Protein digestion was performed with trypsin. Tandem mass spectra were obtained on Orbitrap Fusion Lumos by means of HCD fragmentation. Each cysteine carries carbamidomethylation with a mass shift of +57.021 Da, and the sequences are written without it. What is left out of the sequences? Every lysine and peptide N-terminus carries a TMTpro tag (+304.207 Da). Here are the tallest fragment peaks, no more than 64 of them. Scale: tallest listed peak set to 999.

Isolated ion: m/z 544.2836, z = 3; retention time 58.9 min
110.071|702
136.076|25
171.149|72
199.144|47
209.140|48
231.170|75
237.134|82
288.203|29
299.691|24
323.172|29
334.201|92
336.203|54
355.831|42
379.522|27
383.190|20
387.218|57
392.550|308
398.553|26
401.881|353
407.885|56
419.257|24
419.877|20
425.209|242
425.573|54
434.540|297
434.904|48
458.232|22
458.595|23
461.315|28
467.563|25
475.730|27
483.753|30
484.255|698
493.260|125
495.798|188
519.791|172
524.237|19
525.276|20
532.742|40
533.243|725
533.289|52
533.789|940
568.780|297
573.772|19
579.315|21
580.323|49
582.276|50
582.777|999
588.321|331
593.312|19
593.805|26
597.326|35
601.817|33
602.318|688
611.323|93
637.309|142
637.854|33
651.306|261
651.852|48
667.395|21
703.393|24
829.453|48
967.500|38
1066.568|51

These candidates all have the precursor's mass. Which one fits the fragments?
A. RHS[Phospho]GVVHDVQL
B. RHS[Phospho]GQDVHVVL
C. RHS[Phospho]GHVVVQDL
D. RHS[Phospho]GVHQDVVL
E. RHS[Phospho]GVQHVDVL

B, namely RHS[Phospho]GQDVHVVL.

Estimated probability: 99%
Fragment ions:
582.777	b7^2+
533.789	b7-H3PO4^2+
533.243	b6^2+
110.071	imm(H)
484.255	b6-H3PO4^2+
602.318	b8-H3PO4^2+
651.306	b8^2+
334.201	b3-H3PO4^2+
237.134	internal-VH
231.170	y2
171.149	internal-VV-CO
336.203	internal-VHV
1066.568	b7-H3PO4
209.140	internal-VH-CO
651.852	b9-H3PO4^2+
199.144	internal-VV
967.500	b6-H3PO4
461.315	b1
475.730	b5^2+
299.691	b2^2+
667.395	b3-H3PO4
383.190	b3^2+
573.772	b7-H2O^2+
524.237	b6-H2O^2+